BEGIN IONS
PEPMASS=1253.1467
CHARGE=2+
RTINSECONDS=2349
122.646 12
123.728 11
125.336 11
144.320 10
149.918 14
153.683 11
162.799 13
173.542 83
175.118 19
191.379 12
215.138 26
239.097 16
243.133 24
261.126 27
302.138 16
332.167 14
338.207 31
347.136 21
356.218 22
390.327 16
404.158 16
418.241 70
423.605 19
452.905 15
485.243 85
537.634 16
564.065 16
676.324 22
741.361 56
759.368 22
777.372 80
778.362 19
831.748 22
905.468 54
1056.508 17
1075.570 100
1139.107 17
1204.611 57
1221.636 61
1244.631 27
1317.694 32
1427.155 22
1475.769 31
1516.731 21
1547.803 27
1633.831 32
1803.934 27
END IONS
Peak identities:
175.118	y(1)
418.241	y(4)
676.324	y(6)
777.372	y(7)
905.468	y(8)
1075.570	y(10)
1204.611	y(11)
1317.694	y(12)
1475.769	y(14)
1633.831	y(16)
1803.934	y(18)
243.133	b(2)
356.218	b(3)
759.368	b(7)
338.207	b(3)-H2O
485.243	b(4)-H2O
741.361	b(7)-H2O
215.138	a(2)
1244.631	precursor-NH3++
261.126	internal LM[Oxidation]
347.136	internal M[Oxidation]AQ
404.158	internal M[Oxidation]AQG
Best hit: ELLM[Oxidation]AQGLSASALEGLKTEEGSVR
Est. probability: 99%
Modified residues: oxidation on M4 | Chemical formula: C105H181N29O39S | Error: -0.1 ppm | From protein: Kinesin-like protein KIF1C (KIF1C, O43896) | Protein positions: 375-398 | Protein's organism: Homo sapiens | Precursor neutral mass: 2504.279 Da

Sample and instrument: The peptides come from proteins digested with trypsin. Instrument of acquisition: Orbitrap Fusion.